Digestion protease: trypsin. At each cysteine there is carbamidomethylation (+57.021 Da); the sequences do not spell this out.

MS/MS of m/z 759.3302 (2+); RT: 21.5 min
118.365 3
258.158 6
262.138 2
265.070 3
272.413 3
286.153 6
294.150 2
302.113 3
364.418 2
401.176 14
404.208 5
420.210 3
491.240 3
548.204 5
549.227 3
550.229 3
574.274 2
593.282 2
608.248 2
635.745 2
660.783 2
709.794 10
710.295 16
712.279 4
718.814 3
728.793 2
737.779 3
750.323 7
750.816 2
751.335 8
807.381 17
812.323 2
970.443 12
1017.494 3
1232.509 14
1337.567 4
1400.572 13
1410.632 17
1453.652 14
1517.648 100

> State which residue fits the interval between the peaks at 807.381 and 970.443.
The step is 163.062; tyrosine (Y) has residue mass 163.063 and matches it.

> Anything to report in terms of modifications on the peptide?
Yes, as follows: oxidation on M4.

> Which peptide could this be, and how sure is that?
VWDM[+15.9949]YTNTSAADK - firm

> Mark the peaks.
258.16 a2; 262.14 y2; 286.15 b2; 401.18 b3; 404.21 y4; 491.24 y5; 574.27 y6-H2O; 608.25 y11-NH3++; 709.79 y12++; 710.30 y12++ M+1; 750.32 parent-H2O++; 750.82 parent-NH3++; 807.38 y8; 812.32 b6; 970.44 y9; 1232.51 y11; 1400.57 y12-H2O; 1517.65 parent

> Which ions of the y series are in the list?
y2, y4, y5, y8, y9, y11 and y12.

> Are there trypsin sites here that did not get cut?
No, none.

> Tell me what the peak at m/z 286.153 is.
The peak at m/z 286.153 belongs to b2, i.e. the first 2 residues (VW), charge 1+.

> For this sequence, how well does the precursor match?
The calculated value is m/z 759.3325, and the resulting error is -3.0 ppm.